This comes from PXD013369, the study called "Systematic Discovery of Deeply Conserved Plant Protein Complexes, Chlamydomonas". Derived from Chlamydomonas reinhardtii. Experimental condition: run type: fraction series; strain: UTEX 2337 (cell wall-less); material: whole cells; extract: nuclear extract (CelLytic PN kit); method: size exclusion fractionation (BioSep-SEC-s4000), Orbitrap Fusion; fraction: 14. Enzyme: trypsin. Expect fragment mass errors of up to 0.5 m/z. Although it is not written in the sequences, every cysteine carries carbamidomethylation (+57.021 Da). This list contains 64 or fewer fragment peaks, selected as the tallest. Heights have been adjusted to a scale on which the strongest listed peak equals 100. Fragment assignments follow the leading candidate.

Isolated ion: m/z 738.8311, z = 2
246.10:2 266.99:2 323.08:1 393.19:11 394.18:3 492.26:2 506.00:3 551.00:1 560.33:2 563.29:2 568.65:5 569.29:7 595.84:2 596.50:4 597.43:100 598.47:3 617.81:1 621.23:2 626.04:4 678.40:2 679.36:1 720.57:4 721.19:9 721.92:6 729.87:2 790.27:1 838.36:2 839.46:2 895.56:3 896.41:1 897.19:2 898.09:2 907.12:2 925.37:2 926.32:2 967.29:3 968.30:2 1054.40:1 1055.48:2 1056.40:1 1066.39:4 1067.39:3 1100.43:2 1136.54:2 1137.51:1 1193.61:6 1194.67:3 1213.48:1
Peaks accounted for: 393.19 is y3; 492.26 is y4; 838.36 is y7; 925.37 is y8; 1136.54 is y10; 568.65 is y10++; 626.04 is y11++; 621.23 is b6-H2O; 897.19 is b8-NH3; 967.29 is b9-H2O; 1066.39 is b10-H2O; 729.87 is precursor-H2O++; 394.18 is y3 isotope; 839.46 is y7 isotope; 1137.51 is y10 isotope
Likeliest peptide: EPNPNSCDAVFAR
Reliability: 0.99
Mods: only the fixed ones
Elemental formula: C61H93N19O22S
Error: +0.9 ppm
Intensity explained: 21%
Cleavages seen: 6 of 12
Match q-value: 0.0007
Precursor neutral mass: 1475.648 Da
Stretches of unproven order: E1-P2, P4-N5, C7-A9, F11-R13